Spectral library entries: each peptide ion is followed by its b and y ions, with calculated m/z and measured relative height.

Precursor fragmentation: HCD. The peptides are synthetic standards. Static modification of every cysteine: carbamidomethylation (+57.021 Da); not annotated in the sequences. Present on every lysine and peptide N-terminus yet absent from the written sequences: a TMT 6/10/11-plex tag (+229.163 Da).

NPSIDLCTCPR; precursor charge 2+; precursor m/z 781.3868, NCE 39
mass=344.21, height=1.00 (b1)
mass=806.36, height=0.88 (y6)
mass=756.41, height=0.53 (b5)
mass=1218.56, height=0.42 (y10)
mass=272.17, height=0.20 (y2)
mass=528.30, height=0.19 (b3)
mass=175.12, height=0.15 (y1)
mass=869.49, height=0.13 (b6)
mass=921.39, height=0.13 (y7)
mass=641.38, height=0.12 (b4)
mass=533.25, height=0.09 (y4)
mass=693.28, height=0.08 (y5)
mass=1121.51, height=0.08 (y9)
mass=432.20, height=0.06 (y3)
mass=441.27, height=0.06 (b2)
mass=1029.52, height=0.06 (b7)
mass=1034.48, height=0.06 (y8)
mass=1130.57, height=0.03 (b8)

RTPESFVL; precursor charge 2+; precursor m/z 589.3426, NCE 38
mass=474.26, height=1.00 (b6(2+))
mass=400.73, height=0.59 (b5(2+))
mass=523.80, height=0.56 (b7(2+))
mass=947.51, height=0.40 (b6)
mass=357.21, height=0.30 (b4(2+))
mass=231.17, height=0.22 (y2)
mass=800.45, height=0.22 (b5)
mass=132.10, height=0.15 (y1)
mass=386.27, height=0.10 (b1)
mass=713.41, height=0.08 (b4)
mass=1046.58, height=0.05 (b7)
mass=487.32, height=0.03 (b2)
mass=691.37, height=0.03 (y6)

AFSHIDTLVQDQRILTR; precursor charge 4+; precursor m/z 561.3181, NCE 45
mass=535.31, height=1.00 (b3)
mass=393.75, height=0.54 (y6(2+))
mass=448.28, height=0.54 (b2)
mass=175.12, height=0.50 (y1)
mass=301.21, height=0.46 (b1)
mass=672.37, height=0.30 (b4)
mass=336.69, height=0.27 (b4(2+))
mass=450.74, height=0.20 (b6(2+))
mass=502.33, height=0.16 (y4)
mass=671.89, height=0.14 (y11(2+))
mass=389.25, height=0.11 (y3)
mass=729.41, height=0.11 (y12(2+))
mass=276.17, height=0.10 (y2)
mass=564.83, height=0.06 (y9(2+))
mass=621.37, height=0.06 (y10(2+))
mass=393.23, height=0.04 (b5(2+))
mass=501.27, height=0.04 (b7(2+))
mass=785.95, height=0.04 (y13(2+))
mass=515.29, height=0.03 (y8(2+))
mass=785.45, height=0.01 (b5)
mass=900.48, height=0.01 (b6)

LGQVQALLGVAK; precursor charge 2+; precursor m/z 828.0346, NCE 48
mass=528.33, height=1.00 (b3)
mass=343.25, height=0.57 (b1)
mass=400.28, height=0.57 (b2)
mass=376.28, height=0.52 (y1)
mass=755.46, height=0.50 (b5)
mass=447.31, height=0.44 (y2)
mass=627.40, height=0.34 (b4)
mass=826.50, height=0.33 (b6)
mass=603.40, height=0.23 (y4)
mass=939.58, height=0.13 (b7)
mass=716.49, height=0.11 (y5)
mass=546.38, height=0.09 (y3)
mass=628.40, height=0.06 (y10(2+))
mass=829.57, height=0.05 (y6)
mass=1052.67, height=0.04 (b8)
mass=1109.69, height=0.04 (b9)
mass=900.61, height=0.03 (y7)
mass=1028.67, height=0.02 (y8)

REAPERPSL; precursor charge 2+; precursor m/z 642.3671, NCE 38
mass=484.78, height=1.00 (b6(2+))
mass=386.27, height=0.39 (b1)
mass=316.19, height=0.38 (y3)
mass=812.45, height=0.30 (b5)
mass=472.29, height=0.29 (y4)
mass=769.42, height=0.28 (y7)
mass=898.46, height=0.26 (y8)
mass=576.82, height=0.20 (b8(2+))
mass=515.31, height=0.17 (b2)
mass=698.38, height=0.14 (y6)
mass=406.73, height=0.12 (b5(2+))
mass=219.13, height=0.07 (y2)
mass=533.30, height=0.04 (b7(2+))

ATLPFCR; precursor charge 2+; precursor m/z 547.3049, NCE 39
mass=515.34, height=1.00 (b3)
mass=175.12, height=0.43 (y1)
mass=402.26, height=0.40 (b2)
mass=579.27, height=0.25 (y4)
mass=759.46, height=0.23 (b5)
mass=301.21, height=0.22 (b1)
mass=793.40, height=0.18 (y6)
mass=692.35, height=0.08 (y5)
mass=335.15, height=0.07 (y2)
mass=612.39, height=0.06 (b4)
mass=482.22, height=0.01 (y3)

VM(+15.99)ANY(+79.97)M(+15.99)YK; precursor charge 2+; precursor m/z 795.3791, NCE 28
mass=329.24, height=1.00 (b1)
mass=376.28, height=0.46 (y1)
mass=476.27, height=0.43 (b2)
mass=1114.48, height=0.27 (y6)
mass=1261.52, height=0.25 (y7)
mass=539.34, height=0.15 (y2)
mass=1214.48, height=0.14 (b7)
mass=661.35, height=0.13 (b4)
mass=547.31, height=0.11 (b3)
mass=1043.45, height=0.11 (y5)
mass=631.26, height=0.07 (y7(2+))
mass=1051.42, height=0.06 (b6)